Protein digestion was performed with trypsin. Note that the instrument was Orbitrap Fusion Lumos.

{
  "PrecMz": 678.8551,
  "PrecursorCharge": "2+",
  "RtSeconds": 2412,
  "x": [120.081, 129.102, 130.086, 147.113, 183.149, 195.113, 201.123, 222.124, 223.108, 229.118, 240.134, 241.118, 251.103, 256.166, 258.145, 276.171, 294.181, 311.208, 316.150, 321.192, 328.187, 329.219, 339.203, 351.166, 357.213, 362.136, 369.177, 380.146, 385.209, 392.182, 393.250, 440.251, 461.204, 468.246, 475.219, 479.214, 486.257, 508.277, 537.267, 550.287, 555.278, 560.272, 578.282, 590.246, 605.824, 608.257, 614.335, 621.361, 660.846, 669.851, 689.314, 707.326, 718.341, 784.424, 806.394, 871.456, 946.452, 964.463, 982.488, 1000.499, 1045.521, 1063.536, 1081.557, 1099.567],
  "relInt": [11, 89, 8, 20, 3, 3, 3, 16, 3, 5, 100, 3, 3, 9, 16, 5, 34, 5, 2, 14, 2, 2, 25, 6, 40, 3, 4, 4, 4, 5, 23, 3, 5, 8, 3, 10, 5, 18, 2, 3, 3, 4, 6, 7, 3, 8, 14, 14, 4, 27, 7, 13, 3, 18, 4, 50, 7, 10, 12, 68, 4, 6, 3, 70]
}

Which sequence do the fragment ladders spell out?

The 2+ precursor ion, m/z 678.8551, has neutral mass 1355.696 Da.

y series from the C-terminal end, starting value H2O + H+ (19.018):
y1 147.113: +128.095 = K
y2 294.181: +147.068 = F
y3 393.250: +99.069 = V
y4 508.277: +115.027 = D
y5 621.361: +113.084 = L/I
y6 784.424: +163.063 = Y
y7 871.456: +87.032 = S
y8 1000.499: +129.043 = E
y9 1099.567: +99.068 = V
From the final y ion to the whole peptide (MH+): 257.14 = tentatively A + W, or E + K, or R + T, order unknown

From a start of one proton (1.007), the b ions read from the N-terminal end:
b2 258.145: +257.138 = tentatively E + K, or R + T, order unknown
b3 357.213: +99.068 = V
b4 486.257: +129.044 = E
b 964.463: +478.206 = an open gap
b 1063.536: +99.073 = V
Delta (MH+ - H2O - last b): 275.16 = tentatively F + K, order unknown

What the steps support is [257.138]VESYLDVFK; they leave the rest open. Leu and Ile weigh the same, so both are written L.

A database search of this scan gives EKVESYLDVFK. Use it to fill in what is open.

- EK: calculated 257.138, observed 257.138
Calculated mass 1355.697 Da; observed 1355.696 Da.

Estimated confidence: 0.99
Peak labels: 147.113: y1 | 294.181: y2 | 393.250: y3 | 508.277: y4 | 621.361: y5 | 784.424: y6 | 871.456: y7 | 1000.499: y8 | 1099.567: y9 | 550.287: y9 2+ | 614.335: y10 2+ | 258.145: b2 | 357.213: b3 | 486.257: b4 | 964.463: b8 | 1063.536: b9 | 129.102: y1-H2O | 130.086: y1-NH3 | 276.171: y2-H2O | 982.488: y8-H2O | 1081.557: y9-H2O | 605.824: y10-NH3 2+ | 240.134: b2-H2O | 241.118: b2-NH3 | 339.203: b3-H2O | 468.246: b4-H2O | 555.278: b5-H2O | 718.341: b6-H2O | 946.452: b8-H2O | 1045.521: b9-H2O | 329.219: a3 | 669.851: prec-H2O 2+ | 201.123: internal-VE-CO | 223.108: internal-SY-CO | 229.118: internal-VE | 251.103: internal-SY | 316.150: internal-VES | 328.187: internal-LDV | 362.136: internal-ESY-H2O | 380.146: internal-ESY | 392.182: internal-YLD | 479.214: internal-VESY | 120.081: immonium F